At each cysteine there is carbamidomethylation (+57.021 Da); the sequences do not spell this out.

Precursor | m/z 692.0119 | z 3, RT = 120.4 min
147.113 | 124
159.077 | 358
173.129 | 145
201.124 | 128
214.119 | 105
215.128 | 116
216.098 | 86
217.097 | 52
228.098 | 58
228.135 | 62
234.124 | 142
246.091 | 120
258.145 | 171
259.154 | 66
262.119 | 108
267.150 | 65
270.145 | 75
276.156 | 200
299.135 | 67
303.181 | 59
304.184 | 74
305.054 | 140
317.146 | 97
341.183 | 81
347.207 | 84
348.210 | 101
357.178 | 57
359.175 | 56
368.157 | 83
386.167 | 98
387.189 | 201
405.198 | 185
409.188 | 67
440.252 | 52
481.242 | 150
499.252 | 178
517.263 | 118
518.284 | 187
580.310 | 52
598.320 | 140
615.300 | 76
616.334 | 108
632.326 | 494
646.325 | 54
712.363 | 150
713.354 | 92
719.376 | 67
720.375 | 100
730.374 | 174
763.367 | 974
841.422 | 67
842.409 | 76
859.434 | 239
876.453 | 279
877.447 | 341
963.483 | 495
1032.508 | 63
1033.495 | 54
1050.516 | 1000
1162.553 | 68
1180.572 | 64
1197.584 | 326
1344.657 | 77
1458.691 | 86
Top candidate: SAGTSLVNFFSSLMNLEEK
Probability: 99%
Competing matches: none
PTMs: none; Elemental formula: C91H144N22O31S; Error: +2.4 ppm; Source protein: Apolipoprotein A-II (Apoa2, P09813); Protein positions: 78-96; Protein's organism: Mus musculus
What each peak is:
147.113 | 124 = y1+
159.077 | 358 = b2+
173.129 | 145 = internal SL-CO
201.124 | 128 = internal SL
214.119 | 105 = internal VN
215.128 | 116 = unknown
216.098 | 86 = b3+
217.097 | 52 = unknown
228.098 | 58 = unknown
228.135 | 62 = internal NL
234.124 | 142 = internal NF-CO
246.091 | 120 = internal MN
258.145 | 171 = y2-H2O+
259.154 | 66 = unknown
262.119 | 108 = internal NF
267.150 | 65 = unknown
270.145 | 75 = unknown
276.156 | 200 = y2+
299.135 | 67 = b4-H2O+
303.181 | 59 = unknown
304.184 | 74 = unknown
305.054 | 140 = unknown
317.146 | 97 = b4+
341.183 | 81 = unknown
347.207 | 84 = unknown
348.210 | 101 = unknown
357.178 | 57 = internal NLE
359.175 | 56 = internal LMN
368.157 | 83 = unknown
386.167 | 98 = b5-H2O+
387.189 | 201 = y3-H2O+
405.198 | 185 = y3+
409.188 | 67 = internal NFF
440.252 | 52 = unknown
481.242 | 150 = unknown
499.252 | 178 = b6-H2O+
517.263 | 118 = b6+
518.284 | 187 = y4+
580.310 | 52 = unknown
598.320 | 140 = b7-H2O+
615.300 | 76 = y5-NH3+
616.334 | 108 = b7+
632.326 | 494 = y5+
646.325 | 54 = unknown
712.363 | 150 = b8-H2O+
713.354 | 92 = b8-NH3+
719.376 | 67 = unknown
720.375 | 100 = unknown
730.374 | 174 = b8+
763.367 | 974 = y6+
841.422 | 67 = unknown
842.409 | 76 = unknown
859.434 | 239 = b9-H2O+
876.453 | 279 = y7+
877.447 | 341 = b9+
963.483 | 495 = y8+
1032.508 | 63 = y9-H2O+
1033.495 | 54 = y9-NH3+
1050.516 | 1000 = y9+
1162.553 | 68 = unknown
1180.572 | 64 = b12-H2O+
1197.584 | 326 = y10+
1344.657 | 77 = y11+
1458.691 | 86 = y12+

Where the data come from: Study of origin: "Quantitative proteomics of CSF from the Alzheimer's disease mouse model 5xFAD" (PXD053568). This one is from Mus musculus. Sample details: material: cerebrospinal fluid. Protease: trypsin. The instrument was Q Exactive HF, and the fragmentation method was HCD.